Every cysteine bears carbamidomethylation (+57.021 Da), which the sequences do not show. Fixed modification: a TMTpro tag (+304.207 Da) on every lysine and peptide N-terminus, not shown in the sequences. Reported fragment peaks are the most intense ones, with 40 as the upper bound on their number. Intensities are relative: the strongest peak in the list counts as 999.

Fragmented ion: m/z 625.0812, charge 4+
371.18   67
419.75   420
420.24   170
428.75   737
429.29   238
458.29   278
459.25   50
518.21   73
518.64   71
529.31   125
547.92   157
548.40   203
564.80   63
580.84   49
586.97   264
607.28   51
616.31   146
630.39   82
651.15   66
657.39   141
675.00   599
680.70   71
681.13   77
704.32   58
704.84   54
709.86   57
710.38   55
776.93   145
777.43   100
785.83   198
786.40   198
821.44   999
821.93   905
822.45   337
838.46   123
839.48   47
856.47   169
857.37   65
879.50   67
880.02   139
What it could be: {"LGFGVHEYLSYAPETASPVR": "90%"}
Calculated monoisotopic mass: 2496.2974 Da; Precursor mass error: -0.7 ppm; Share of listed intensity explained: 47%; Precursor neutral mass: 2496.296 Da
Ion assignments: 371.18 is y3, 458.29 is y4, 529.31 is y5, 630.39 is y6, 856.47 is y8, 428.75 is y8++, 675.00 is y18+++, 704.32 is b10++, 786.40 is b11++, 821.44 is b12++, 838.46 is y8-H2O, 776.93 is b11-H2O++, 459.25 is y4 isotope, 857.37 is y8 isotope

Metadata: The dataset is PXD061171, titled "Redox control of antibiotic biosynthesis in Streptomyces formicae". The sample was sourced from Streptomyces formicae. Sample conditions: material: whole-cell biomass; medium: SFM agar; time: 5 days growth. The peptides result from digestion with trypsin. The fragmentation method was CID, and the measurements were made on Orbitrap Eclipse. The fragment scans are low resolution (about ±0.5 m/z).